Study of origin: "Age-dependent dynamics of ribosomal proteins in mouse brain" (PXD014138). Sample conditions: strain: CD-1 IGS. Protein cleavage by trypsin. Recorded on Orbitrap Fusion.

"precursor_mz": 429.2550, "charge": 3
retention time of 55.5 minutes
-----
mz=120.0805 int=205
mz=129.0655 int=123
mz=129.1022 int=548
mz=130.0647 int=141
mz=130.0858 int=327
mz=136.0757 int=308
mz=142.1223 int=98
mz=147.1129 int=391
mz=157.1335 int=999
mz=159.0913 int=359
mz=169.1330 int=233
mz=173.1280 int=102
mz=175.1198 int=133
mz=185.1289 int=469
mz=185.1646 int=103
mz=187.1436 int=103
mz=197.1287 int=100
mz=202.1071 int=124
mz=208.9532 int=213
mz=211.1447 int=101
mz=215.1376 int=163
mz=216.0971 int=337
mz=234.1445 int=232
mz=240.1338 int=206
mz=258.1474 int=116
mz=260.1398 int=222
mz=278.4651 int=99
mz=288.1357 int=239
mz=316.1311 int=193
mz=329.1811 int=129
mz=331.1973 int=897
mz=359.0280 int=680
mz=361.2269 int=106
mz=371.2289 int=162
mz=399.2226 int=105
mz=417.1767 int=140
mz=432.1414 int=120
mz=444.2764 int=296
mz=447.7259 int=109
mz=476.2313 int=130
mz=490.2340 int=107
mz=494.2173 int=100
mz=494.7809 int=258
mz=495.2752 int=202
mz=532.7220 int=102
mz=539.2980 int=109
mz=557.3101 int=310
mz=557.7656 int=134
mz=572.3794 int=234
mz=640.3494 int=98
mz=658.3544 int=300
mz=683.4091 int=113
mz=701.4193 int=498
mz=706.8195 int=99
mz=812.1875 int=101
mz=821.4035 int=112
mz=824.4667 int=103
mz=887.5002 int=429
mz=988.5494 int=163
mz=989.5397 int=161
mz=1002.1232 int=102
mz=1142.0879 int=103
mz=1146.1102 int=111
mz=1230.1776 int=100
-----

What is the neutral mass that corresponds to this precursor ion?
1284.743 Da [(m/z − 1.00728) × 3].

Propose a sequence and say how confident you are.
LALTWEKLPSK [firm, 99%]

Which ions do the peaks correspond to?
y1-H2O = 129.1022, y1-NH3 = 130.0858, y1 = 147.1129, a2 = 157.1335, imm. W = 159.0913, b2 = 185.1289, int LT-CO = 187.1436, int LT-H2O = 197.1287, int LP = 211.1447, int LT = 215.1376, y2 = 234.1445, int EK-H2O = 240.1338, int EK = 258.1474, int TW-CO = 260.1398, int TW = 288.1357, int WE = 316.1311, y3 = 331.1973, int EKL = 371.2289, int TWE = 417.1767, y4 = 444.2764, y8 2+ = 494.7809, int WEKL = 557.3101, y5 = 572.3794, y6-H2O = 683.4091, y6 = 701.4193, b7-H2O = 824.4667, y7 = 887.5002, y8 = 988.5494